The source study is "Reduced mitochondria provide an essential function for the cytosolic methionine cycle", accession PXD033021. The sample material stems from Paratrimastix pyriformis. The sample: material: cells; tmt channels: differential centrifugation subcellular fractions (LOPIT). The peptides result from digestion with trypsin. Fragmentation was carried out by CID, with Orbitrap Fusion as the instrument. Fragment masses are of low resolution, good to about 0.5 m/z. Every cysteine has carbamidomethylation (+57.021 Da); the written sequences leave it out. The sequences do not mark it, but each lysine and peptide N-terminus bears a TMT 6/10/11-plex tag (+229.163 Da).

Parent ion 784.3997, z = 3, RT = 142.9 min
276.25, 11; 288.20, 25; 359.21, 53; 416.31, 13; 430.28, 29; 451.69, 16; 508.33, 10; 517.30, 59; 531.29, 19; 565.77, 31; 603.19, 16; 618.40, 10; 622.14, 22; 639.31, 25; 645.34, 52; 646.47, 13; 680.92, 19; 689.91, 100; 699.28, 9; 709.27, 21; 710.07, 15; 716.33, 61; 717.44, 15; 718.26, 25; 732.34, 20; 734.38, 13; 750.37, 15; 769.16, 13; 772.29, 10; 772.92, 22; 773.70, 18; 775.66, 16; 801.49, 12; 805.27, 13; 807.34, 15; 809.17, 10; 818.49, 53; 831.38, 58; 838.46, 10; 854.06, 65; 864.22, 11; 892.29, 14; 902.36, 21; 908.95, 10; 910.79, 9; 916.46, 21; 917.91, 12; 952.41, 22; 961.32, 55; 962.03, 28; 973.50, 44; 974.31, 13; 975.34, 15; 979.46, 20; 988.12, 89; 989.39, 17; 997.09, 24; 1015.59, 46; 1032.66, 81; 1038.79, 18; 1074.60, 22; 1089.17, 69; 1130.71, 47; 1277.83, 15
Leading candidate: DSWNVALDFTGEAAQSAALR (very high)
Chemical formula: C100[13C]4H160N27[15N]O34
Calculated mass: 2350.1756 Da
Mass error: +0.7 ppm
Explained intensity: 71%
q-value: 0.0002
Source protein: 4-alpha-glucanotransferase (PAPYR_1866, A0ABQ8UTR8)
Observed mass: 2350.177 Da
Assigned peaks: y2 at 288.20, y3 at 359.21, y4 at 430.28, y5 at 517.30, b8++ at 565.77, b3 at 618.40, y6 at 645.34, y6 iso1 at 646.47, b10-H2O++ at 680.92, b10++ at 689.91, y7 at 716.33, y7 iso1 at 717.44, b11++ at 718.26, b4 at 732.34, b13++ at 818.49, b5 at 831.38, b14++ at 854.06, b6 at 902.36, b15-H2O++ at 908.95, y9 at 916.46, b15++ at 917.91, b16++ at 961.32, y10 at 973.50, y10 iso1 at 974.31, b17-H2O++ at 988.12, b17++ at 997.09, b7 at 1015.59, b18++ at 1032.66, y11 at 1074.60, b19++ at 1089.17, b8 at 1130.71